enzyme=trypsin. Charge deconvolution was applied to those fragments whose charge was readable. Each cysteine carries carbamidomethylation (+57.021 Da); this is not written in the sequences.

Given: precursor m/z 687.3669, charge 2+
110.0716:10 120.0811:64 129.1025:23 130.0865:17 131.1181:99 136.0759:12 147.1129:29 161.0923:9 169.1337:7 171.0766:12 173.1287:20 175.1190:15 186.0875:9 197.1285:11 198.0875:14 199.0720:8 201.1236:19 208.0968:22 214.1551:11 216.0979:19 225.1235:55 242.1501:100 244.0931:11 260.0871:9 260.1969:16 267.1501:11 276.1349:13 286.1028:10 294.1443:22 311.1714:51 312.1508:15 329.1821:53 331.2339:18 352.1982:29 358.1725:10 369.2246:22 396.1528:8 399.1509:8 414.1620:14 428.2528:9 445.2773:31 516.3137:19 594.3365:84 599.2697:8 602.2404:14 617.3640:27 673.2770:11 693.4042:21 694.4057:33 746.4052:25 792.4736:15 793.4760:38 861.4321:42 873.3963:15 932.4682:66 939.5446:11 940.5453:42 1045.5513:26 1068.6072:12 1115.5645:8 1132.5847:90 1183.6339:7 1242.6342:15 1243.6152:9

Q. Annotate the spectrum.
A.
* 129.10 = y1-H2O
* 130.09 = y1-NH3
* 147.11 = y1
* 173.13 = int. SL-CO
* 186.09 = int. AN
* 198.09 = int. QS-H2O
* 201.12 = int. SL
* 214.16 = a2
* 216.10 = int. QS
* 225.12 = b2-NH3
* 242.15 = b2
* 260.20 = y2
* 311.17 = b3-H2O
* 329.18 = b3
* 331.23 = y3
* 358.17 = int. TANA
* 428.25 = y4-NH3
* 445.28 = y4
* 516.31 = y5
* 617.36 = y6
* 746.41 = y7
* 861.43 = y8
* 932.47 = y9
* 1045.55 = y10
* 1115.56 = y11-NH3
* 1132.58 = y11
* 1242.63 = y12-H2O
* 1243.62 = y12-NH3

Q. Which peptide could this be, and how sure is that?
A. IQSLADETANALK
Estimated probability: 99%

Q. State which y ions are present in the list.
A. y1, y2, y3, y4, y5, y6, y7, y8, y9, y10 and y11.

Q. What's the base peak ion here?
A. The identity of the m/z 242.1501 peak is b2: the first 2 residues (IQ), charge 1+.

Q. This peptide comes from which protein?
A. Exocyst complex component 8 (SFRICE_007790, A0A2H1VMV5, Spodoptera frugiperda), residues 40 to 52 (not unique: other genes encoding it, 1).